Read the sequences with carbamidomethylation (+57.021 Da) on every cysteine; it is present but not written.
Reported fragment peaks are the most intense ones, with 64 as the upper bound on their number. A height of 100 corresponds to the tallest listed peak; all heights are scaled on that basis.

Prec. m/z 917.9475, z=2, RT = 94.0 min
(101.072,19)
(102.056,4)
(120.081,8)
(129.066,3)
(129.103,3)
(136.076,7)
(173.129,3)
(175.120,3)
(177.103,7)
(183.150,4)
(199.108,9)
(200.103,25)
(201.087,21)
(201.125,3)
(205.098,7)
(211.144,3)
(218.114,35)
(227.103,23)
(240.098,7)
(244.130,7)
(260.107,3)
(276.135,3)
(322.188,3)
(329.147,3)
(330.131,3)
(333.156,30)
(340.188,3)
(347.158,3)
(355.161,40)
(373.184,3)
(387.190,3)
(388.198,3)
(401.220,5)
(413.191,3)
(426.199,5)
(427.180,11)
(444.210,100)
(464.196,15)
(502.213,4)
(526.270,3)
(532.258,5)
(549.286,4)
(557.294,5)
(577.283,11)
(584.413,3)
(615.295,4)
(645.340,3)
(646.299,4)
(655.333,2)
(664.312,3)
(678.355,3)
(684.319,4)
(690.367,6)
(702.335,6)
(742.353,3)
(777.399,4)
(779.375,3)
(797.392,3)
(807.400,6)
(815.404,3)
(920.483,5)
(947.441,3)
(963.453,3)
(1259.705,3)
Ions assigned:
  444.210 y4+
  355.161 int. PEQ
  218.114 y2+
  333.156 b3+
  200.103 y2-H2O+
  227.103 int. PE
  201.087 y2-NH3+
  101.072 immonium Q
  464.196 b4+
  427.180 y4-NH3+
  577.283 b5+
  199.108 int. PE-CO
  120.081 immonium F
  205.098 b2+
  177.103 a2+
  690.367 b6+
  426.199 y4-H2O+
  557.294 y5+
  183.150 int. LP-CO
  777.399 b7+
  102.056 immonium E
  549.286 a5+
  963.453 b9+
  260.107 int. QM
  329.147 y3-H2O+
  347.158 y3+
  201.125 int. LS
  211.144 int. LP
  340.188 int. LPE
  387.190 int. LSGE
  173.129 int. LS-CO
  276.135 int. FQ
  330.131 y3-NH3+
Rank 1: GFQMILSGELDSLPEQA
Estimated probability: 99%
Monoisotopic mass: 1833.8819 Da
Precursor mass error: -0.8 ppm
Bond coverage: 11 of 16
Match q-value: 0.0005
Organism: Marchantia polymorpha
Peptide ends: one end was not made by the enzyme

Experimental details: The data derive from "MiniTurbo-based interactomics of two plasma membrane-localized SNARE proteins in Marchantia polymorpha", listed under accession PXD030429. Organism of origin: Marchantia polymorpha. Peptides were generated by digestion with trypsin. Measured on Q Exactive (HCD).